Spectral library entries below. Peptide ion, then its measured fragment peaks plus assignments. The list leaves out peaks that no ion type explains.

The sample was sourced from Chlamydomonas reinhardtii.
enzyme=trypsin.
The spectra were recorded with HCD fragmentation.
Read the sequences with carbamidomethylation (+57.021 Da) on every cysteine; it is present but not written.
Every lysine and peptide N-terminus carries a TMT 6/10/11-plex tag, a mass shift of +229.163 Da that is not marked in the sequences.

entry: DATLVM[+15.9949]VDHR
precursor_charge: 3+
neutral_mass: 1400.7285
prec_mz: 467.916
mz: [110.071,112.086,157.107,158.091,175.118,225.096,230.169,253.092,294.165,295.149,312.176,345.195,388.237,410.177,416.231,427.201,489.283,499.268,517.278,526.267,602.367,609.306,612.353,630.362,673.305,701.435,708.375,729.428]
height: [163,54,42,56,424,12,200,23,78,56,999,158,111,16,284,81,159,293,854,72,178,205,100,472,73,19,83,85]
label: ["imm(H)","imm(R-NH3)","y1-H2O","y1-NH3","y1","internal DH-CO","tag ion","internal DH","y2-H2O","y2-NH3","y2","b1","a2","y3-NH3","b2","y3","a3","b3-H2O","b3","y4","a4","y5-CH4SO","b4-H2O","b4","y5","a5","y6-CH4SO","b5"]
Certainty: 99%

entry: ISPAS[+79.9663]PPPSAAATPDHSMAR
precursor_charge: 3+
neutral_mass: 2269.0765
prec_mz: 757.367
mz: [110.071,112.087,115.086,143.081,158.092,159.075,169.097,175.118,195.112,213.086,230.169,238.118,246.155,256.127,264.133,282.143,301.146,315.258,343.253,353.180,407.186,412.273,424.218,430.284,464.227,495.255,527.336,584.261,598.376,601.285,639.252,667.395,704.833,764.447,813.363,914.413,967.442,985.446,1056.490,1127.522,1214.554,1293.602,1311.605,1408.657]
height: [237,95,44,34,22,33,44,348,48,26,613,54,29,109,123,99,39,121,313,51,57,93,36,711,129,26,25,48,62,999,52,997,61,261,501,157,32,244,156,102,210,125,321,100]
label: ["imm(H)","imm(R-NH3)","internal AA-CO","internal AA","y1-NH3","internal SA","internal PA","y1","internal PP","internal PD","tag ion","internal SPA-H2O","y2","internal SPA","internal PPS-H2O","internal PPS","y5++","a1","b1","internal PPSA","y7++","b2-H2O","internal PPSAA","b2","y4","internal PPSAAA","b3","y5-NH3","b4","y5","internal PDHSMA","b5-H3PO4","y14++","b6-H3PO4","y7","y8","y9-H2O","y9","y10","y11","y12","y13-H2O","y13","y14"]
Certainty: 99%

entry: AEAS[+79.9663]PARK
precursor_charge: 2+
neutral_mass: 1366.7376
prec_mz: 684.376
mz: [230.169,273.211,301.206,376.274,420.766,430.249,447.751,501.288,570.305,635.386,700.462]
height: [240,20,28,62,20,68,14,12,96,999,86]
label: ["tag ion","a1","b1","y1","y6-H3PO4++","b2","b7-H3PO4++","b3","b4-H3PO4","prec-H3PO4++","y4"]
Certainty: 95%

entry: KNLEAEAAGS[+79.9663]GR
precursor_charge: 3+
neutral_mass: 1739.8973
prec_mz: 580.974
mz: [112.087,115.086,143.081,157.108,158.092,175.118,215.113,230.169,232.140,294.216,351.239,358.182,407.779,429.218,463.787,472.300,500.256,507.819,548.312,572.340,607.857,629.298,643.376,700.333,829.378,942.463]
height: [199,123,24,31,191,349,33,994,218,38,208,105,151,44,31,396,266,238,999,715,272,48,110,284,104,37]
label: ["imm(R-NH3)","internal AA-CO","internal AA","y1-H2O","y1-NH3","y1","y2-NH3","tag ion","y2","b1++","b2++","y4-H3PO4","b3++","y5-H3PO4","b4-NH3++","b4++","y6-H3PO4","b5++","prec-H3PO4+++","b6++","b7++","y7-H3PO4","b8++","y8-H3PO4","y9-H3PO4","y10-H3PO4"]
Certainty: 99%

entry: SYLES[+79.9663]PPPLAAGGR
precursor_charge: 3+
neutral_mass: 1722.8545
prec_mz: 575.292
mz: [112.087,136.075,158.092,175.118,183.149,185.128,211.143,230.170,272.134,282.181,289.160,289.207,308.196,317.201,321.189,343.171,353.217,360.198,369.715,379.234,452.269,480.264,544.318,565.353,593.348,624.344,641.371,721.399,722.392,738.423,791.410,888.462]
height: [75,39,131,191,99,19,126,386,91,110,72,25,21,148,86,37,33,83,233,27,143,847,176,233,987,34,999,83,43,727,271,43]
label: ["imm(R-NH3)","imm(Y)","y1-NH3","y1","internal PL-CO","internal LA","internal PL","tag ion","y3-NH3","internal PLA","y3","a1","internal PPL","b1","y7++","y4-NH3","internal PLAA","y4","y8++","internal PPLA","a2","b2","y6","a3","b3","y7-NH3","y7","y8-NH3","b4","y8","b5-H3PO4","b6-H3PO4"]
Certainty: 99%